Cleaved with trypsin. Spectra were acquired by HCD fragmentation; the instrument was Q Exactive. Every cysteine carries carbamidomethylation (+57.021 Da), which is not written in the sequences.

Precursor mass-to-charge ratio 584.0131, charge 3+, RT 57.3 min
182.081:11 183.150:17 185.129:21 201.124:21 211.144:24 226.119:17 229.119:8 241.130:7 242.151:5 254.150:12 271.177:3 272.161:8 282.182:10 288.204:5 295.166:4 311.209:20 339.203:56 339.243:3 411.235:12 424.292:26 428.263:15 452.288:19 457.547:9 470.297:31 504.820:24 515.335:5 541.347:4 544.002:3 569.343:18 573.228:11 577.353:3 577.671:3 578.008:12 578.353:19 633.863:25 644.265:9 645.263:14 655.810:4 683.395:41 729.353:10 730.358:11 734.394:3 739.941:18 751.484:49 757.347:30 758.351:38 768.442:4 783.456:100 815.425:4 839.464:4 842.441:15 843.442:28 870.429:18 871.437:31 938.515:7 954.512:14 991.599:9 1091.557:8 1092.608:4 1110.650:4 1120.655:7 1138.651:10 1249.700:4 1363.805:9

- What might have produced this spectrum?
  1. AISLVEETRPLLPGVR, 0.99

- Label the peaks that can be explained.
  428.263 y4
541.347 y5
271.177 y5++
751.484 y7
504.820 y9++
569.343 y10++
633.863 y11++
683.395 y12++
739.941 y13++
783.456 y14++
185.129 b2
272.161 b3
843.442 b8
411.235 y4-NH3
991.599 y9-NH3
1120.655 y10-NH3
1249.700 y11-NH3
254.150 b3-H2O
578.008 prec-H2O+++
183.150 int PL-CO
201.124 int IS
211.144 int PL
229.119 int VE

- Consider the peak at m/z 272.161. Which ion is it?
  The ion b3 accounts for m/z 272.161: the first 3 residues (AIS), charge 1+.

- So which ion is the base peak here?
  The peak at m/z 783.456 is y14++: the last 14 residues (SLVEETRPLLPGVR), charge 2+.

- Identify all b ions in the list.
  b2, b3 and b8.